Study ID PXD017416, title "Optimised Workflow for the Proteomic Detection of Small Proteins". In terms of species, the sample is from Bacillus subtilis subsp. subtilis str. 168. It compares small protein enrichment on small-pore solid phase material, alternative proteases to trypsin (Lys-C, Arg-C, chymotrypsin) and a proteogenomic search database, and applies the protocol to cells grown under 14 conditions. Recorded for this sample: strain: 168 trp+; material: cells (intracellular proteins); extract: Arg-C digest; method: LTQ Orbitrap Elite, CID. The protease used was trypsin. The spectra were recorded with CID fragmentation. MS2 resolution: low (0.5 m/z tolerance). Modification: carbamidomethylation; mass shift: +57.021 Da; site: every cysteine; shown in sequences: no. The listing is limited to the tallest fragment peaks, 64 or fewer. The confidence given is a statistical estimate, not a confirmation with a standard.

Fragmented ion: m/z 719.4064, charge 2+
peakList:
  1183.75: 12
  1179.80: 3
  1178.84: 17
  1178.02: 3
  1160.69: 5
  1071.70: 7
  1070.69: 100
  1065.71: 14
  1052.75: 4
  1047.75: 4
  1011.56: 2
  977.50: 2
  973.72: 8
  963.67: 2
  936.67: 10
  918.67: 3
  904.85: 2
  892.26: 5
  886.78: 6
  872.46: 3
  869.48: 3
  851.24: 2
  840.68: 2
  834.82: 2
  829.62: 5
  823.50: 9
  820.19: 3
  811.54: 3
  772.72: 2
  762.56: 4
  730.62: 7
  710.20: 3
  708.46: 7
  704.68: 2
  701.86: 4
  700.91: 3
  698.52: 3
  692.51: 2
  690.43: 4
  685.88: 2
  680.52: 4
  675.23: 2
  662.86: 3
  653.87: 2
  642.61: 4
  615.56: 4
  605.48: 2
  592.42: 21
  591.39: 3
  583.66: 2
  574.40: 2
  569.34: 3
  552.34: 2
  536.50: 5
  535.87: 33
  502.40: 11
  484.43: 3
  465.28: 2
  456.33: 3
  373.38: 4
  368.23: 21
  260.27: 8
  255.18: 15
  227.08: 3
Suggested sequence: (+26)-LDLPSGVDIEIKL (0.85)
PTMs: an acetaldehyde adduct on the N-terminus; Mass error: -10.0 ppm; Intensity explained: 78%; Backbone bonds with an ion: 10 of 12; Protein match: Small ribosomal subunit protein uS10 (rpsJ, P21471); Species: Bacillus subtilis; Order taken from the database: L1-D2, K12-L13
Explained peaks:
- 255.18: b2
- 260.27: y2
- 368.23: b3
- 373.38: y3
- 465.28: b4
- 484.43: y4-18
- 502.40: y4
- 535.87: y10^2
- 552.34: b5
- 591.39: b6-18
- 592.42: y11^2 or b6-17
- 615.56: y5
- 680.52: a7
- 690.43: b7-18
- 708.46: b7
- 730.62: y6
- 811.54: y7-18
- 823.50: b8
- 829.62: y7
- 918.67: b9-18
- 936.67: b9
- 973.72: y9
- 1052.75: y10-18
- 1065.71: b10
- 1070.69: y10
- 1071.70: y10+i
- 1160.69: b11-18
- 1178.84: b11
- 1179.80: b11+i
- 1183.75: y11